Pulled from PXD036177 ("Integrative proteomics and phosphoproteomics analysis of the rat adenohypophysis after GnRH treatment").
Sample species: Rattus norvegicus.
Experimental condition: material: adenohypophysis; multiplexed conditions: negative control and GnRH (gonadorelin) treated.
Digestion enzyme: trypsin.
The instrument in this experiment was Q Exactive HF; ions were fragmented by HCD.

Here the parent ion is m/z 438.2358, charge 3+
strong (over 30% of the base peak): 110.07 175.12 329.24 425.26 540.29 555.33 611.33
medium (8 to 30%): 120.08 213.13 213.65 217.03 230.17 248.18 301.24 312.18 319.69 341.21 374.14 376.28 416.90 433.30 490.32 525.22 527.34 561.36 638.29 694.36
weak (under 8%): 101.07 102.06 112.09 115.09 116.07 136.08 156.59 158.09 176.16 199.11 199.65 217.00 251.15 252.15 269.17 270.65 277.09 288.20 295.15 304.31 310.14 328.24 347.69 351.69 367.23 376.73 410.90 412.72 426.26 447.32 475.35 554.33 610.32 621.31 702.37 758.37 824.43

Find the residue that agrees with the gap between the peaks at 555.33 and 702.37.
Here the gap is 147.04, a match for methionine (M) with oxidation with its residue mass of 147.04.

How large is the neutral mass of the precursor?
With 1.00728 as the proton mass, (m/z − 1.00728) × 3 = 1311.686 Da.

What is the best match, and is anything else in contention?
[TMT6plex]-VPEM[Oxidation]ADLHR - 0.99

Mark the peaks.
imm E = 102.06, imm H = 110.07, imm R-NH3 = 112.09, y(2)++ = 156.59, y(1)-NH3 = 158.09, y(1) = 175.12, y(3)++ = 213.13, intact tag = 230.17, int(LH) = 251.15, y(4)++ = 270.65, y(2)-NH3 = 295.15, a(1) = 301.24, y(2) = 312.18, b(1) = 329.24, int(PEM[Oxidation]) = 374.14, p-CH4SO+++ = 416.90, y(3) = 425.26, a(3) = 527.34, y(4) = 540.29, b(3) = 555.33, y(5) = 611.33, y(6)-CH4SO = 694.36, b(4) = 702.37, y(6) = 758.37

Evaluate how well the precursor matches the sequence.
Calculated m/z 438.2342 implies an error of +3.6 ppm.

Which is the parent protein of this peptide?
SKI2 subunit of superkiller complex (Skic2, A0ABK0KVJ4), residues 720 to 728; number of other genes with the same peptide: 1.